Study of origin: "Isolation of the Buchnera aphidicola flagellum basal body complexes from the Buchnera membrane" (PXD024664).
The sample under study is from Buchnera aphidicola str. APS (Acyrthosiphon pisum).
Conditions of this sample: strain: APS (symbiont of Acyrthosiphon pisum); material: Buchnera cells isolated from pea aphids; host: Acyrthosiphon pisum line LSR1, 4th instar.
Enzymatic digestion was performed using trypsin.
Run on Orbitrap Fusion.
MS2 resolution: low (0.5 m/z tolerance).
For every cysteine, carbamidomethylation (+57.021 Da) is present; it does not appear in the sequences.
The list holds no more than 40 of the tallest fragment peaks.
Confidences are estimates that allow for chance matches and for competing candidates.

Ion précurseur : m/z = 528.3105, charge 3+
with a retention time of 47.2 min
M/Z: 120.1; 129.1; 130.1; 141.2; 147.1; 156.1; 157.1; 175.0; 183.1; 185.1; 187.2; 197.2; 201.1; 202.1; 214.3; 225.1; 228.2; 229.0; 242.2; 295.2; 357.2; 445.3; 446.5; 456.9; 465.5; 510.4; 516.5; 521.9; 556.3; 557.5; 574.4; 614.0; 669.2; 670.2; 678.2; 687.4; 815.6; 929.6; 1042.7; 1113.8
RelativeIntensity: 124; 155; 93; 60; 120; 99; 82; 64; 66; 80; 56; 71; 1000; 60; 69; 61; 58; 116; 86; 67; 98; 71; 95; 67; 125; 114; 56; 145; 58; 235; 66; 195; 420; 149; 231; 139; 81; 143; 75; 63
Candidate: DIQLALNKLENALK
Certainty: near certain
PTMs: none
Precursor mass error: +0.4 ppm
Intensity explained: 61%
Cleavages seen: 10 of 13
Source protein: Chaperone protein DnaK (dnaK, O32464)
Position in protein: 564-577
Measured neutral mass: 1581.910 Da
Peak assignments: {"201.1": "a2", "557.5": "y10^2", "678.2": "y12^2", "614.0": "y11^2", "129.1": "y1-18", "521.9": "y9^2", "929.6": "y8", "687.4": "y6", "465.5": "y8^2", "147.1": "y1", "229.0": "b2", "357.2": "b3", "242.2": "y2-18", "815.6": "y7", "1042.7": "y9", "445.3": "y4", "574.4": "y5", "1113.8": "y10", "556.3": "y5-18"}